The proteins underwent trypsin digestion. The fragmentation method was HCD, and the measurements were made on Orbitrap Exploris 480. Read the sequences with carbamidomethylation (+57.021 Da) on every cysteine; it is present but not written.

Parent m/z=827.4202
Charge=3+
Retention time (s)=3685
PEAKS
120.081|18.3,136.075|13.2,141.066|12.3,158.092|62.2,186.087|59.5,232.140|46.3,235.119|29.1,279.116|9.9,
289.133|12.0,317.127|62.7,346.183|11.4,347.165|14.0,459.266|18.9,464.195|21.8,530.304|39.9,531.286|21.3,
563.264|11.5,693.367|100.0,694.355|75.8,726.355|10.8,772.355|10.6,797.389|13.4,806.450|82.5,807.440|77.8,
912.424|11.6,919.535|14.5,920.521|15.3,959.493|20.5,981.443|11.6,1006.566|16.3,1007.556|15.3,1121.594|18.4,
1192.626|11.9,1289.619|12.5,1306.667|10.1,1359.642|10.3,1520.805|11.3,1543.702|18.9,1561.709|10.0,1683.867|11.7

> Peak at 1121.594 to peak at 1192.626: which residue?
Gap 71.032: alanine (A), residue mass 71.037.

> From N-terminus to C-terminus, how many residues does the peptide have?
Residues: 22.

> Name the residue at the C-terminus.
Arginine, i.e. R.

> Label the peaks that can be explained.
y2 at 232.140, y3 at 346.183, y4 at 459.266, y5 at 530.304, y6 at 693.367, y7 at 806.450, y8 at 919.535, y9 at 1006.566, y10 at 1121.594, y11 at 1192.626, y12 at 1306.667, y14 at 1520.805, y15 at 1683.867, y17 2+ at 959.493, b2 at 186.087, b3 at 317.127, b4 at 464.195, b5 at 563.264, b12 at 1359.642, b14 at 1561.709, b14-H2O at 1543.702, b14-H2O 2+ at 772.355, a2 at 158.092, a3 at 289.133, PH internal at 235.119, MF internal at 279.116, PHYTLN internal at 726.355, immonium F at 120.081, immonium Y at 136.075

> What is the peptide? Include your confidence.
NAMFVPHYTLNAN(deam)SIIYALNGR 95%

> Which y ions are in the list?
y2, y3, y4, y5, y6, y7, y8, y9, y10, y11, y12, y14, y15 and y17.

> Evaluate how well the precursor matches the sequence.
+2.8 ppm, based on a calculated m/z of 827.4179.

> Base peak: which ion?
Identity of m/z 693.367: y6 - the last 6 residues (YALNGR), charge 1+.